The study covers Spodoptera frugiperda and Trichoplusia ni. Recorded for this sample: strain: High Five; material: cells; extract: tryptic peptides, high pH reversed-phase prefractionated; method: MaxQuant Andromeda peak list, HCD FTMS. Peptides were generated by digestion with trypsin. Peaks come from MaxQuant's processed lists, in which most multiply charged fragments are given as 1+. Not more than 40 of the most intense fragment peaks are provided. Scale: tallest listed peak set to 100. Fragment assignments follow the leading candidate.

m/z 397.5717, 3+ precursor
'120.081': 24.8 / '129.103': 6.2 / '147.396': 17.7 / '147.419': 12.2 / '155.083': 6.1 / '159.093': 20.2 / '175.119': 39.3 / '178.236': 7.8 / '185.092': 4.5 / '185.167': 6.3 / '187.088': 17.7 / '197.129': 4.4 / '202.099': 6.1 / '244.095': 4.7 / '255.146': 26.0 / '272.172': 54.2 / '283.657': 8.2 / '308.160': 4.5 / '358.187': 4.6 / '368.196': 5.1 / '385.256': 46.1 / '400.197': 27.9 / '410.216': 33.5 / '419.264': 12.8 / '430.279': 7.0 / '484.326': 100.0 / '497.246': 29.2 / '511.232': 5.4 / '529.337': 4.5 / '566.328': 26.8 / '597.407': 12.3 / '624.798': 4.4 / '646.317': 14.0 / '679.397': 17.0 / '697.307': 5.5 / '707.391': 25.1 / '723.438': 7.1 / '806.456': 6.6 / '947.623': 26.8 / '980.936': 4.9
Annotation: 175.119 y1 +R, 272.172 y2 +P, 385.256 y3 +I, 484.326 y4 +V, 597.407 y5 +L, 947.623 y8 +RPP, 244.095 b2 +DQ, 400.197 b3 +R, 497.246 b4 +P, 707.391 b6 +PL, 806.456 b7 +V, 255.146 y2-NH3
Candidates, best first:
  DQRPPLVIPR | 99%
Modifications: none; Molecular formula: C53H91N17O14; Calculated mass: 1189.6931 Da; Share of listed intensity explained: 57%; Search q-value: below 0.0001; Measured neutral mass: 1189.693 Da; Order not shown by the fragments: D1-Q2